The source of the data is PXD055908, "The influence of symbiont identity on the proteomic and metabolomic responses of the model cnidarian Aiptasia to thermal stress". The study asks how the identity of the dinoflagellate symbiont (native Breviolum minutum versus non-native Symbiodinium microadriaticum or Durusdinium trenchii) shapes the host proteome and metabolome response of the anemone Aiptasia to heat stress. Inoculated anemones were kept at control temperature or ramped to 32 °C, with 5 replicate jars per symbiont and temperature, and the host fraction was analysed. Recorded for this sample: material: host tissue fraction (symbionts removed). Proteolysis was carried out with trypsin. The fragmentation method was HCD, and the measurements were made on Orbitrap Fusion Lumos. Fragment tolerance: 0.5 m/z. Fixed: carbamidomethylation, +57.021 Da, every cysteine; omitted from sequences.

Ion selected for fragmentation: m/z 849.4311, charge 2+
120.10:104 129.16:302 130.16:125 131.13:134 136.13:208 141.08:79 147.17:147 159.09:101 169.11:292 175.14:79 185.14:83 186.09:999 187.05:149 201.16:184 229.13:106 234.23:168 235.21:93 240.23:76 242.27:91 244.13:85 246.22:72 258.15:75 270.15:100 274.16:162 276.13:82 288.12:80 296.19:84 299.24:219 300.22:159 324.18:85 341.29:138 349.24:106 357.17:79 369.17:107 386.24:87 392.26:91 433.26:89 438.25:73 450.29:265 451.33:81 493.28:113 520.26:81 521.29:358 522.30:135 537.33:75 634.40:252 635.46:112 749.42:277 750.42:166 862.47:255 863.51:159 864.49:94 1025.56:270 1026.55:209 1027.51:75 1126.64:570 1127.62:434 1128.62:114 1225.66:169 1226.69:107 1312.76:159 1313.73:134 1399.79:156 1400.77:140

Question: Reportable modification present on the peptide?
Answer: No, there is none to report.

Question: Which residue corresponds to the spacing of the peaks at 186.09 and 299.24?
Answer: A residue mass of 113.08, that of leucine or isoleucine (L/I), matches the observed gap of 113.15.

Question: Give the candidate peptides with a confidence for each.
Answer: GQLSSVTYIDIATDSK 0.99

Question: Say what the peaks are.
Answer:
ion	m/z
b2	186.09
y10	1126.64
y10 isotope	1127.62
y5	521.29
y1-H2O	129.16
b2-NH3	169.11
y7	749.42
y9	1025.56
y4	450.29
y8	862.47
y6	634.40
b3	299.24
y9 isotope	1026.55
imm Y	136.13
y11	1225.66
y2	234.23
y7 isotope	750.42
y8 isotope	863.51
y12	1312.76
y13	1399.79
y1	147.17
y13 isotope	1400.77
y5 isotope	522.30
y12 isotope	1313.73
y6 isotope	635.46
b4-NH3	369.17
y11 isotope	1226.69
y3	349.24
y4-NH3	433.26
b4	386.24
y4 isotope	451.33

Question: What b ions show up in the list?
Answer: b2, b3 and b4.

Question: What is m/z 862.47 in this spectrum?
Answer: For m/z 862.47, the assignment is y8: the last 8 residues (IDIATDSK), charge 1+.